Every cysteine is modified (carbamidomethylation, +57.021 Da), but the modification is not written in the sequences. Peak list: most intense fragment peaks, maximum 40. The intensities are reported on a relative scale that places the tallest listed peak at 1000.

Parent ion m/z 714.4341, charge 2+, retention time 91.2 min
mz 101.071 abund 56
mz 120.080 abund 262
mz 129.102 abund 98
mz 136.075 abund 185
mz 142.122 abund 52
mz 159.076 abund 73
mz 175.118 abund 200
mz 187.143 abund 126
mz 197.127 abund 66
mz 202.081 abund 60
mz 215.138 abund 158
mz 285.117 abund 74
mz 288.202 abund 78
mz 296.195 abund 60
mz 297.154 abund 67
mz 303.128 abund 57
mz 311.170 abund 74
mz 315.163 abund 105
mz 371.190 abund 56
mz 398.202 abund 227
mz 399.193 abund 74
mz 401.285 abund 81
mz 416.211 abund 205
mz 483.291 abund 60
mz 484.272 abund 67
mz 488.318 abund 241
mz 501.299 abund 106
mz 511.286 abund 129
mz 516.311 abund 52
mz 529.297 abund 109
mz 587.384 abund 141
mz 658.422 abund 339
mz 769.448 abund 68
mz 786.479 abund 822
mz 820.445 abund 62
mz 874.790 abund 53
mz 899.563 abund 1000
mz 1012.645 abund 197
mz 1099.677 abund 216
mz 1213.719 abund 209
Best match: LTNSLIQAVSLLR
Reliability: 99%
Chemical formula: C63H114N18O19
Theoretical neutral mass: 1426.8508 Da
Mass error: +2.0 ppm
Intensity explained: 82%
Organism: Marchantia polymorpha
Precursor neutral mass: 1426.854 Da
Identified fragments:
mz 101.071 abund 56 immonium Q
mz 120.080 abund 262 ?
mz 129.102 abund 98 ?
mz 136.075 abund 185 ?
mz 142.122 abund 52 ?
mz 159.076 abund 73 ?
mz 175.118 abund 200 y1
mz 187.143 abund 126 a2
mz 197.127 abund 66 b2-H2O
mz 202.081 abund 60 NS internal
mz 215.138 abund 158 b2
mz 285.117 abund 74 TNS-H2O internal
mz 288.202 abund 78 y2
mz 296.195 abund 60 ?
mz 297.154 abund 67 NSL-H2O internal
mz 303.128 abund 57 TNS internal
mz 311.170 abund 74 b3-H2O
mz 315.163 abund 105 NSL internal
mz 371.190 abund 56 ?
mz 398.202 abund 227 b4-H2O
mz 399.193 abund 74 ?
mz 401.285 abund 81 y3
mz 416.211 abund 205 b4
mz 483.291 abund 60 ?
mz 484.272 abund 67 ?
mz 488.318 abund 241 y4
mz 501.299 abund 106 a5
mz 511.286 abund 129 b5-H2O
mz 516.311 abund 52 ?
mz 529.297 abund 109 b5
mz 587.384 abund 141 y5
mz 658.422 abund 339 y6
mz 769.448 abund 68 y7-NH3
mz 786.479 abund 822 y7
mz 820.445 abund 62 ?
mz 874.790 abund 53 ?
mz 899.563 abund 1000 y8
mz 1012.645 abund 197 y9
mz 1099.677 abund 216 y10
mz 1213.719 abund 209 y11

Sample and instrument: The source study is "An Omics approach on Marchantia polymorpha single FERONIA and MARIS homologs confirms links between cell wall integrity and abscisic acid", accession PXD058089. Sample: Marchantia polymorpha. Digestion: trypsin. Spectra from Q Exactive Plus, fragmentation method HCD.